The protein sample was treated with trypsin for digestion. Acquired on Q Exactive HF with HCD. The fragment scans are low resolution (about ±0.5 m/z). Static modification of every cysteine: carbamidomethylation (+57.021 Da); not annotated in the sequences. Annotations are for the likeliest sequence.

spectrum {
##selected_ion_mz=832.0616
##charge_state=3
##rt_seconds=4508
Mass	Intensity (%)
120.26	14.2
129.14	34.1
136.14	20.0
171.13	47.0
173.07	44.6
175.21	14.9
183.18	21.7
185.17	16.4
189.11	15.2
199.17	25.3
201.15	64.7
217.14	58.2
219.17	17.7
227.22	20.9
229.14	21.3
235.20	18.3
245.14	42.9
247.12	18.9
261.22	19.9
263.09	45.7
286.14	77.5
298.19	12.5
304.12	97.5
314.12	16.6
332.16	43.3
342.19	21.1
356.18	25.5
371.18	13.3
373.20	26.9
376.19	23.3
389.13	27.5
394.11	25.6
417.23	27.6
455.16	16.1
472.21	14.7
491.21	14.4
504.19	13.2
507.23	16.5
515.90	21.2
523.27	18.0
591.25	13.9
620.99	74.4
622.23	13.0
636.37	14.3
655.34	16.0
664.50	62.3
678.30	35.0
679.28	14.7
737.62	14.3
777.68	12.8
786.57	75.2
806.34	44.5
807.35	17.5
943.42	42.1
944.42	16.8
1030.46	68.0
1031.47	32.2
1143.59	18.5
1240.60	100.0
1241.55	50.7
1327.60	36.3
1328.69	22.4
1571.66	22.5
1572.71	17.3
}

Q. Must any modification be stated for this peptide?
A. No.

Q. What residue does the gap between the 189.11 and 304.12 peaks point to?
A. A gap of 115.01 fits aspartate (D), residue mass 115.03.

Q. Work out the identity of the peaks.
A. 175.21 = y1 +R, 373.20 = y3 +PT, 504.19 = y4 +M, 591.25 = y5 +S, 678.30 = y6 +S, 806.34 = y7 +Q, 943.42 = y8 +H, 472.21 = y8++, 1030.46 = y9 +S, 515.90 = y9++, 1143.59 = y10 +I, 1240.60 = y11 +P, 620.99 = y11++, 1327.60 = y12 +S, 664.50 = y12++, 1571.66 = y14 +PF, 786.57 = y14++, 189.11 = b2 +ST, 304.12 = b3 +D, 417.23 = b4 +I, 356.18 = y3-NH3, 655.34 = y12-H2O++, 171.13 = b2-H2O, 286.14 = b3-H2O, 807.35 = y7 isotope, 944.42 = y8 isotope, 1031.47 = y9 isotope, 1241.55 = y11 isotope, 1328.69 = y12 isotope, 1572.71 = y14 isotope

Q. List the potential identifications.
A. STDIFDMIPFSPISHQSSMPTR
Probability: 99%

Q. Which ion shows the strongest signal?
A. Peak m/z 1240.60 -> y11: the last 11 residues (PISHQSSMPTR), charge 1+.

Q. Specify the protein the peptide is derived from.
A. PTB domain-containing engulfment adapter protein 1 (GULP1, Q9UBP9), residues 213 to 234.

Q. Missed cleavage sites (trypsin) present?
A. The peptide contains none.

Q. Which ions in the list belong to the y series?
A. y1, y3, y4, y5, y6, y7, y8, y9, y10, y11, y12 and y14.